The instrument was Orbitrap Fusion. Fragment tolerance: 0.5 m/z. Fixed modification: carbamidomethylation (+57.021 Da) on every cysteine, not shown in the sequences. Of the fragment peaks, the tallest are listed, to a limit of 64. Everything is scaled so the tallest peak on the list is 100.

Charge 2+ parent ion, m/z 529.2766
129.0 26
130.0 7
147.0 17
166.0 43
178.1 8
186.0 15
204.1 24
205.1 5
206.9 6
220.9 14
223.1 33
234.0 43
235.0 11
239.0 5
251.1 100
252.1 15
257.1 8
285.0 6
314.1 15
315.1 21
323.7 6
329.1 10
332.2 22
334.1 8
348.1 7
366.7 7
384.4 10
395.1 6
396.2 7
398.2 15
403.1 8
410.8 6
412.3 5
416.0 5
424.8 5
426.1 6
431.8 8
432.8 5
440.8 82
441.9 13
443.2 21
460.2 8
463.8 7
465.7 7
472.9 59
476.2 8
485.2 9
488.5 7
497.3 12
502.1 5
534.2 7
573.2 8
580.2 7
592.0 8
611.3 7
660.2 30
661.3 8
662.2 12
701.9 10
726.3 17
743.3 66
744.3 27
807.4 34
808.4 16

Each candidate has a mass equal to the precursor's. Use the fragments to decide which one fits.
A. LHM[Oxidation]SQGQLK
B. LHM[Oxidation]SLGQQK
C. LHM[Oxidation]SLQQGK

Best fit: C
Ion matches (b and y): 9 for A, 10 for B and 12 for C.

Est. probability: 99%
Assignments: 129.0 = y1-18; 147.0 = y1; 186.0 = y2-18; 204.1 = y2; 223.1 = a2; 251.1 = b2; 314.1 = y3-18; 315.1 = y3-17; 332.2 = y3; 398.2 = b3; 443.2 = y4-17; 460.2 = y4; 472.9 = y8^2+; 485.2 = b4; 573.2 = y5; 580.2 = b5-18; 660.2 = y6; 661.3 = y6 iso1; 726.3 = b6; 807.4 = y7; 808.4 = y7 iso1